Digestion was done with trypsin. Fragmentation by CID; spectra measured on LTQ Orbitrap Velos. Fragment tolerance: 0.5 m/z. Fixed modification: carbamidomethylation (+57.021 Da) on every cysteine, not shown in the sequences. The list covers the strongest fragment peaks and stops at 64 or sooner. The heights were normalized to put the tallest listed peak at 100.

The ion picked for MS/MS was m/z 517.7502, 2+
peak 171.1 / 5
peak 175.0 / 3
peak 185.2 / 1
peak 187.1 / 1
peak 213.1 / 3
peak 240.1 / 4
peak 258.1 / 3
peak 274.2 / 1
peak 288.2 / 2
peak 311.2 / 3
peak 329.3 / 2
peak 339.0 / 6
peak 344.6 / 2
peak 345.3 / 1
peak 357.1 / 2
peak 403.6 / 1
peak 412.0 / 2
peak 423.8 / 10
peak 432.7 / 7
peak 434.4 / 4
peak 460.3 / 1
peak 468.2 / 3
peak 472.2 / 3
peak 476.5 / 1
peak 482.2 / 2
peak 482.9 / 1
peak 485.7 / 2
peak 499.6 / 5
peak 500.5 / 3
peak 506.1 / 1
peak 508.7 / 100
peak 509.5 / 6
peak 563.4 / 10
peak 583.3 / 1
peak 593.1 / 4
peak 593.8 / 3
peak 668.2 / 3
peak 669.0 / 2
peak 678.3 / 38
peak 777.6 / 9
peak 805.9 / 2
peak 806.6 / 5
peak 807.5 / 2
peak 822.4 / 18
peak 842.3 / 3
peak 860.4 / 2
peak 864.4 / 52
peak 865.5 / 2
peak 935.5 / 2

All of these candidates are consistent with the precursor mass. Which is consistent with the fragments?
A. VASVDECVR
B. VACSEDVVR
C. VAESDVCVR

A (VASVDECVR). b and y ions matched in the spectrum: 15 for A, 8 for B and 9 for C.

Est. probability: 99%
Fragment annotation: 171.1 (b2), 175.0 (y1), 240.1 (b3-H2O), 258.1 (b3), 357.1 (b4), 423.8 (y7-H2O^2), 432.7 (y7^2), 434.4 (y3), 468.2 (y8^2), 472.2 (b5), 508.7 (parent-H2O^2), 563.4 (y4), 678.3 (y5), 777.6 (y6), 842.3 (b8-H2O), 864.4 (y7), 865.5 (y7 13C), 935.5 (y8)